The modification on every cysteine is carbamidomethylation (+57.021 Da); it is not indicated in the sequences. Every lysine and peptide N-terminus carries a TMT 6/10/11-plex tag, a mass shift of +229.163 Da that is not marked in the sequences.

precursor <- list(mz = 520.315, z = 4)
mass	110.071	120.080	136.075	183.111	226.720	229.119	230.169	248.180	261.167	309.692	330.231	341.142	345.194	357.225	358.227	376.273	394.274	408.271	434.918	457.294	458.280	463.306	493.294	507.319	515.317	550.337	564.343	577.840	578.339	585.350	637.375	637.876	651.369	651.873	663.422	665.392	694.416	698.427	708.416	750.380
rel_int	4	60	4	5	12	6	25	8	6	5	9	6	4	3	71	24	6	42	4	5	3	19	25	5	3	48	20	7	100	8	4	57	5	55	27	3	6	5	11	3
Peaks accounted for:
376.27,y_1
463.31,y_2
550.34,y_3
663.42,y_4
345.19,b_1
458.28,b_2
408.27,b_3(2+)
578.34,b_6(2+)
651.87,b_7(2+)
708.42,b_8(2+)
341.14,internal-PEN
120.08,F immonium
230.17,tag ion
Candidate peptides: {"DLKPENFLLSSK": "firm"}
Mods: only the fixed ones
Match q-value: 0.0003
Measured neutral mass: 2077.231 Da
Order not shown by the fragments: P4-N6

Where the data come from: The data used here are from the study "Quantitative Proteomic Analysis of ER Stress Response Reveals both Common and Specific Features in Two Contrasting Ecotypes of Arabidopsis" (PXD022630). Taxonomy: Arabidopsis thaliana. Experimental condition: material: whole seedlings. Enzyme used for proteolysis: trypsin. The fragmentation method was HCD, and the measurements were made on Q Exactive.